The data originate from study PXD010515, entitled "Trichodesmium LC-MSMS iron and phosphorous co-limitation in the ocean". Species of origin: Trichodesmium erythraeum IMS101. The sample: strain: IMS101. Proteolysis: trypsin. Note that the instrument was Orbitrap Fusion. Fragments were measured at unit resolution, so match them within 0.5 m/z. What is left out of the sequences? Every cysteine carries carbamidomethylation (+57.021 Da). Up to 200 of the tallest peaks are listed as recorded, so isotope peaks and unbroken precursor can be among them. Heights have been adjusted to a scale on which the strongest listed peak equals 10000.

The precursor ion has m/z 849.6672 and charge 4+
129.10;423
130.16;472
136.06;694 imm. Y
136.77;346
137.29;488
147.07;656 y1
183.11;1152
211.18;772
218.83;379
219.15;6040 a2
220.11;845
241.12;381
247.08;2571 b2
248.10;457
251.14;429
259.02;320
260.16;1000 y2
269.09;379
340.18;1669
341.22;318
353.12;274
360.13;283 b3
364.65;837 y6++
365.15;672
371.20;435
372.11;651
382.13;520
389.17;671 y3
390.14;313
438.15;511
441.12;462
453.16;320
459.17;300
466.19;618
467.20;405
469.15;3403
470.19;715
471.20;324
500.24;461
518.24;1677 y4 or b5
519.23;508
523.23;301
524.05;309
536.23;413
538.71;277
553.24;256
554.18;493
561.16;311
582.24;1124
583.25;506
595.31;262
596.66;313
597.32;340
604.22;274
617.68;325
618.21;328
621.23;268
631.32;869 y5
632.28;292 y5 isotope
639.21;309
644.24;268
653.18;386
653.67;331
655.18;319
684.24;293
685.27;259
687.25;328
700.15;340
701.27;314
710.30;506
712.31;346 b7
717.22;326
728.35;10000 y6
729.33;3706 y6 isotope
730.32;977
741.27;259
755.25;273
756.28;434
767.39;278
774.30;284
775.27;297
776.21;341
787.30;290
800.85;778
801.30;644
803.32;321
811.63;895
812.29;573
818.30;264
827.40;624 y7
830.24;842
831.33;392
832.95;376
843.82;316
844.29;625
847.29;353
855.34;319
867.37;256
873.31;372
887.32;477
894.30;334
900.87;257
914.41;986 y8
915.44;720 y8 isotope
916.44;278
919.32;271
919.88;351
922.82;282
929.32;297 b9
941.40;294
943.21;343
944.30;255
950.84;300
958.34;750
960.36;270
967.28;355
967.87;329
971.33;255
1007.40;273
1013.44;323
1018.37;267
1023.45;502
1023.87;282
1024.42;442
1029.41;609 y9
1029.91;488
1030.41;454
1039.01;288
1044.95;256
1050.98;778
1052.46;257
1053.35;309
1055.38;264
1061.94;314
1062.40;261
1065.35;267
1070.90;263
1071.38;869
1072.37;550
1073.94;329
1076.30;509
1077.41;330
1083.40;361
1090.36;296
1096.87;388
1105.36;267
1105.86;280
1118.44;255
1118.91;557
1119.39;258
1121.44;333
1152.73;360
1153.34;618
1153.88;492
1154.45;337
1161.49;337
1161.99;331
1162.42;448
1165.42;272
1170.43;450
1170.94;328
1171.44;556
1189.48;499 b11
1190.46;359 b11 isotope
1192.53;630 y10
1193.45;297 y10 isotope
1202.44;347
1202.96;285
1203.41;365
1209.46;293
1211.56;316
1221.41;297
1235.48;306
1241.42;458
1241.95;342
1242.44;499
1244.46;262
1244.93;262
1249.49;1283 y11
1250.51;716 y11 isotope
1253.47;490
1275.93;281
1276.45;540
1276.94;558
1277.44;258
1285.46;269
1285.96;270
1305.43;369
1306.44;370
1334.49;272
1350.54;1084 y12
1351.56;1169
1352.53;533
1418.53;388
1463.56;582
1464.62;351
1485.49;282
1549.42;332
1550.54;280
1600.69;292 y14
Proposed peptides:
#1 FVLSAGHGCM(+15.99)LQYALMHLTGYDSVPIEEIK, probability 0.98
Modified residues: oxidation on M10 | Chemical formula: C152H235N37O45S3 | Calculated mass: 3394.6400 Da | Precursor error: -0.1 ppm | Intensity explained: 34% | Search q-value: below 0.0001 | Organism: Trichodesmium erythraeum